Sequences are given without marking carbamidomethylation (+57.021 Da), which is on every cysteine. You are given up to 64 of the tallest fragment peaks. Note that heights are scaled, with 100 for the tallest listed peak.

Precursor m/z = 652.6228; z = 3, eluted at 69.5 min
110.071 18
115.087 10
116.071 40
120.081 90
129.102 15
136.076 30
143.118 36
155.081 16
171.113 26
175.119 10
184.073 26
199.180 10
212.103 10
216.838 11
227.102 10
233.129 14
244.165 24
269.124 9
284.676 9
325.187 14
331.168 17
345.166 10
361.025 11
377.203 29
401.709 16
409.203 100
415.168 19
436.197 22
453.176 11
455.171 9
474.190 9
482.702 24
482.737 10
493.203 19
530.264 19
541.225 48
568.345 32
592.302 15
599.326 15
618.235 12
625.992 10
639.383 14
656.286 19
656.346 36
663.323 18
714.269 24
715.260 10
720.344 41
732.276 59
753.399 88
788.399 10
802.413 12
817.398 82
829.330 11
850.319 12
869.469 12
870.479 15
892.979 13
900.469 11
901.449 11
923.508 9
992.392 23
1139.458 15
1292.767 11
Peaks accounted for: 175.119 y1 +R; 436.197 y4 +GM[Oxidation]G; 663.323 y7 +GGI; 720.344 y8 +G; 817.398 y9 +P; 409.203 y9(2+); 482.737 y10(2+) +F; 455.171 b4; 618.235 b5 +Y; 732.276 b6 +N; 829.330 b7 +P; 415.168 b7(2+); 992.392 b8 +Y; 1139.458 b9 +F; 599.326 y7-CH4SO; 656.346 y8-CH4SO; 753.399 y9-CH4SO; 377.203 y9-CH4SO(2+); 900.469 y10-CH4SO; 714.269 b6-H2O; 143.118 int GI-CO; 155.081 int PG; 171.113 int GI; 212.103 int NP; 269.124 int PGGG; 110.071 imm(H); 120.081 imm(F); 136.076 imm(Y)
Peptide: EGMHYNPYFPGGGIGM[Oxidation]GR (confidence 99%)
Calculated monoisotopic mass: 1954.8454 Da
Matched intensity: 60%
Organism: Phaffia rhodozyma

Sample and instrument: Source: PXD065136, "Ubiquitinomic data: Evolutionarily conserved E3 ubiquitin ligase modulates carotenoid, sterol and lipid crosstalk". organism=Phaffia rhodozyma. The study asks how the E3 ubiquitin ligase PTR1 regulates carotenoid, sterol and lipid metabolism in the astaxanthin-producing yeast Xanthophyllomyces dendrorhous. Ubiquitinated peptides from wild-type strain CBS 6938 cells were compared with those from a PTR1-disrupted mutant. Experimental condition: strain: CBS 6938; material: cells; time: 12 h culture; extract: K-ε-GG ubiquitin remnant peptide enrichment. Protein cleavage by trypsin. Measured on Q Exactive HF-X (HCD).